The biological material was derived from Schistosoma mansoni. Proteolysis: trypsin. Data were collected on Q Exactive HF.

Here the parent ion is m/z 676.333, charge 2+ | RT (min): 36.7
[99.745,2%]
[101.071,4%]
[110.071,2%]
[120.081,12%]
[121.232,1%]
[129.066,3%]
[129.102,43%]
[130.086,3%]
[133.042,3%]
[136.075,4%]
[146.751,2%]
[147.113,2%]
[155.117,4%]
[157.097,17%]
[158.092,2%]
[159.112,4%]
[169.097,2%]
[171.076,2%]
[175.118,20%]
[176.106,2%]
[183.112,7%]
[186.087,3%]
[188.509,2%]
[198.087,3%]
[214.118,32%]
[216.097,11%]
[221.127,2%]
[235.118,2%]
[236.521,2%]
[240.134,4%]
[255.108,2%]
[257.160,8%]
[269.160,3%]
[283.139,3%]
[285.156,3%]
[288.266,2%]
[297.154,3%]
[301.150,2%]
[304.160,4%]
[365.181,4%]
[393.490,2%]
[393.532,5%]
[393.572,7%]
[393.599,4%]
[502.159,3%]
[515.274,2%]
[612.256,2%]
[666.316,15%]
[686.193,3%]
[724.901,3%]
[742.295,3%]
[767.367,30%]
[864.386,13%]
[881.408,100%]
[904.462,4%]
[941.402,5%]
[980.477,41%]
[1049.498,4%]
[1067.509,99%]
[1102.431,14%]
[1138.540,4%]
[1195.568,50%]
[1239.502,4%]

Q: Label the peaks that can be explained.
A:
m/z 175.118: y1
m/z 304.160: y2
m/z 666.316: y5
m/z 767.367: y6
m/z 881.408: y7
m/z 980.477: y8
m/z 1067.509: y9
m/z 1138.540: y10
m/z 1195.568: y11
m/z 157.097: b2
m/z 214.118: b3
m/z 285.156: b4
m/z 158.092: y1-NH3
m/z 864.386: y7-NH3
m/z 1049.498: y9-H2O
m/z 129.102: a2
m/z 257.160: a4
m/z 101.071: int GA-CO
m/z 129.066: int GA
m/z 198.087: int NT-H2O
m/z 216.097: int NT
m/z 283.139: int SVN-H2O
m/z 301.150: int SVN
m/z 120.081: imm(F)

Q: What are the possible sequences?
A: GVGASVNTNTFER
Estimated confidence: confident
Lower-ranked matches: none in contention